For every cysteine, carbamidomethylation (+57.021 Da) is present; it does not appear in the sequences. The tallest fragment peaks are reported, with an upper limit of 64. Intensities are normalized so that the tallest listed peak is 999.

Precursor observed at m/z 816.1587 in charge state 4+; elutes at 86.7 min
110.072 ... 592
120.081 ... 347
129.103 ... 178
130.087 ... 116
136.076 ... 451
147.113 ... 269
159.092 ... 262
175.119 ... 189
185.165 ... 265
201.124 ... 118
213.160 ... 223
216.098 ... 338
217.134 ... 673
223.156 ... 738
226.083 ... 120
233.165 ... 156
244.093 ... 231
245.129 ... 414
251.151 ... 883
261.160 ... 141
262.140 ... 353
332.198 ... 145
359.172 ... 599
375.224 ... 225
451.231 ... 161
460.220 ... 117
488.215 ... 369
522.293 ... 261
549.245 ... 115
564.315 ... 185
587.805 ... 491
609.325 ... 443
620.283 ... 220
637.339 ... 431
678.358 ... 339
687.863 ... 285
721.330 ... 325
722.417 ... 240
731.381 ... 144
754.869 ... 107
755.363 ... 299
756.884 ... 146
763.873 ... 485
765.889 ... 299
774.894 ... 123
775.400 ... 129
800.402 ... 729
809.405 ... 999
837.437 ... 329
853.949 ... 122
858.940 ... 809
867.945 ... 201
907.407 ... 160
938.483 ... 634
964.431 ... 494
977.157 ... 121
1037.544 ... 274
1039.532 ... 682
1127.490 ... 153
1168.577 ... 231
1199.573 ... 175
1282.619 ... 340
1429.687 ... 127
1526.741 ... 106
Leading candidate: HIAELNPYVHVTSSSVPFNETTDLSFLDK via the M+1 peak (very likely, 90%)
Mods: none | Formula: C147H222N36O48 | Calculated monoisotopic mass: 3259.6037 Da | Matched intensity: 79% | Source protein: Ubiquitin-like modifier-activating enzyme 6 (UBA6, A0AVT1) | Protein's organism: Homo sapiens | Neutral mass: 3260.606 Da (M+1 peak)
Identified fragments:
m/z 147.113: y1
m/z 262.140: y2
m/z 375.224: y3
m/z 522.293: y4
m/z 609.325: y5
m/z 837.437: y7
m/z 1039.532: y9
m/z 1168.577: y10
m/z 1282.619: y11
m/z 1429.687: y12
m/z 1526.741: y13
m/z 763.873: y13++
m/z 251.151: b2
m/z 451.231: b4
m/z 564.315: b5
m/z 678.358: b6
m/z 938.483: b8
m/z 1037.544: b9
m/z 587.805: b10++
m/z 637.339: b11++
m/z 687.863: b12++
m/z 731.381: b13++
m/z 774.894: b14++
m/z 867.945: b16++
m/z 129.103: y1-H2O
m/z 130.087: y1-NH3
m/z 754.869: y13-H2O++
m/z 755.363: y13-NH3++
m/z 765.889: b14-H2O++
m/z 809.405: b15-H2O++
m/z 858.940: b16-H2O++
m/z 223.156: a2
m/z 201.124: int VT
m/z 216.098: int NE-CO
m/z 217.134: int PF-CO
m/z 226.083: int NE-H2O
m/z 233.165: int FL-CO
m/z 244.093: int NE
m/z 245.129: int PF
m/z 261.160: int FL
m/z 359.172: int PFN
m/z 488.215: int PFNE
m/z 110.072: imm. H
m/z 120.081: imm. F
m/z 136.076: imm. Y
m/z 775.400: b14++ isotope

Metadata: The biological source of the sample is Homo sapiens. The study tests whether extracting human tissue proteins with Triton X-100/TBS buffer, enriching low-abundance proteins with ProteoMiner and fractionating peptides helps find 'missing proteins' not yet confirmed by mass spectrometry. Bladder, colon, kidney and liver tissues were each analysed as many peptide fractions. Candidates were then checked by PRM. Experimental condition: material: bladder tissue; method: LC-MS/MS, Q Exactive HF. Peptides were generated by digestion with trypsin. Ions fragmented via HCD.